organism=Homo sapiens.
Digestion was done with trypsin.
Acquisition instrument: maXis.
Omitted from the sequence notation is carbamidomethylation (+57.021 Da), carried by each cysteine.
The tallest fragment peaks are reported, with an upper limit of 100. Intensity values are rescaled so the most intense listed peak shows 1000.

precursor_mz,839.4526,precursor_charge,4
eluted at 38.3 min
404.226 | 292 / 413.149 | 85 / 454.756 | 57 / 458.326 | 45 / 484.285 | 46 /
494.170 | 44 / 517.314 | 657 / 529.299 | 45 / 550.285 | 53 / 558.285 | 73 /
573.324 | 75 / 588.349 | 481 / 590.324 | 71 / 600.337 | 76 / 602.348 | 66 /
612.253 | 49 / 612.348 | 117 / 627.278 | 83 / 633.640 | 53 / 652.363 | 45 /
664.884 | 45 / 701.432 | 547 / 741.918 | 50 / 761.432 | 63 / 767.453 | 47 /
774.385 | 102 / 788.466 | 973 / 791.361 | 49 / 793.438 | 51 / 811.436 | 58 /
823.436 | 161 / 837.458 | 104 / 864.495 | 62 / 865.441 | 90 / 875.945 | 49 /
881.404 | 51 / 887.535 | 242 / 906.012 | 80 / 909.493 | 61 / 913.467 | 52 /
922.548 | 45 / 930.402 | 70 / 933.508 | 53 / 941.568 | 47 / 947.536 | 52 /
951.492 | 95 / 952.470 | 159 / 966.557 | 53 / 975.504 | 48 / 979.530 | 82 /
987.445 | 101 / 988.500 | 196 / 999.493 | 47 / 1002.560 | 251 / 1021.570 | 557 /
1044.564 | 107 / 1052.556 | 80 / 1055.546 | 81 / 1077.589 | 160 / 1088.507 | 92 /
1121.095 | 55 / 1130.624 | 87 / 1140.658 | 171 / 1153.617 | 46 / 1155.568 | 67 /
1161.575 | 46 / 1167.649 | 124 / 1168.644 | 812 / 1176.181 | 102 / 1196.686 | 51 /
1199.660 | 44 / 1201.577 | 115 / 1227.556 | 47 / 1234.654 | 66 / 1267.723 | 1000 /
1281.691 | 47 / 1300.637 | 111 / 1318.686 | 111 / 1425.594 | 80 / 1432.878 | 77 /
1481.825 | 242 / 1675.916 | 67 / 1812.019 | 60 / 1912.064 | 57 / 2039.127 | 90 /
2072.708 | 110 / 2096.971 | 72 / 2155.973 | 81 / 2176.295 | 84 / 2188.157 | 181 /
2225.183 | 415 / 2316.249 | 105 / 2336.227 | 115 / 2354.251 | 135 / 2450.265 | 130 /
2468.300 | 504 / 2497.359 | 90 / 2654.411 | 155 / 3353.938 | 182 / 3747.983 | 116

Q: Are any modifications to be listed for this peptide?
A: The answer is no.

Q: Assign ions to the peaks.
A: y3 (404.226), y4 (517.314), y5 (588.349), b5 (612.348), y6 (701.432), b14-NH3²⁺ (761.432), y7 (788.466), b23³⁺ (823.436), b7 (837.458), y8 (887.535), b17²⁺ (906.012), b8-NH3 (933.508), y9 (1002.560), b9 (1021.570), y20²⁺ (1044.564), b20²⁺ (1077.589), y10 (1130.624), a10 (1140.658), b10 (1168.644), b23²⁺ (1234.654), b11 (1267.723), b25-H2O²⁺ (1318.686), b13 (1481.825), b19 (2039.127), b21 (2225.183), y22-H2O (2316.249), b22-NH3 (2336.227), b23-H2O (2450.265), b23 (2468.300), b25 (2654.411)

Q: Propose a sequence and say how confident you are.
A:
1. LDQRVPQIAFVITGGKSVEDAQDVSLALTQR (prob. 99%)